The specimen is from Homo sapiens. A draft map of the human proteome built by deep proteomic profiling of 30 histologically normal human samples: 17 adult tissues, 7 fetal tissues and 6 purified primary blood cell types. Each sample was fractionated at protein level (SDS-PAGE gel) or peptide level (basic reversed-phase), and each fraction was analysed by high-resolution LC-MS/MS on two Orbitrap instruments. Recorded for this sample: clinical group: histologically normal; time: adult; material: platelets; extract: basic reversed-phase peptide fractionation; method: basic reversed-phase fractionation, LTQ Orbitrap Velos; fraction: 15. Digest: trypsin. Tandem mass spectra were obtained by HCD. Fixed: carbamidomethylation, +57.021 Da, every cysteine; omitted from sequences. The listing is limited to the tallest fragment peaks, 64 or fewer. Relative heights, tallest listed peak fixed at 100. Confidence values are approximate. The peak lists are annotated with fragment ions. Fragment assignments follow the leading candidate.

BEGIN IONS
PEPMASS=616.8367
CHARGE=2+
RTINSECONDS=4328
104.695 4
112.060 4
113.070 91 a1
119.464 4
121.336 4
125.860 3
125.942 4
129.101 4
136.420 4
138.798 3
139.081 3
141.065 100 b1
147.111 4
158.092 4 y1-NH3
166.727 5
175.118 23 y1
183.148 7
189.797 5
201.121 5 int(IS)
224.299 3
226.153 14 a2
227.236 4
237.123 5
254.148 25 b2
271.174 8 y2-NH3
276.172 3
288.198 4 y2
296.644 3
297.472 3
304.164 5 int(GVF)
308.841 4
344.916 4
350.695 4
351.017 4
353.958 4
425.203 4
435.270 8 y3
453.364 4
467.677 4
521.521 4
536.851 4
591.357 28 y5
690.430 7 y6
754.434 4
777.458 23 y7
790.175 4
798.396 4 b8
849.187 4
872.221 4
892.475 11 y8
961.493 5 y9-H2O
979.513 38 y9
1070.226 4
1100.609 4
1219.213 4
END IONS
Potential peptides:
#1 [Carbamyl]-PISDSVGVFLR, probability 99%
Formula: C55H89N15O17
Theoretical neutral mass: 1231.6561 Da
Bond coverage: 9 of 10
Protein match: Calcium uniporter protein, mitochondrial (MCU, Q8NE86)
Residues: 103-113
Residues the ladder does not order: G7-V8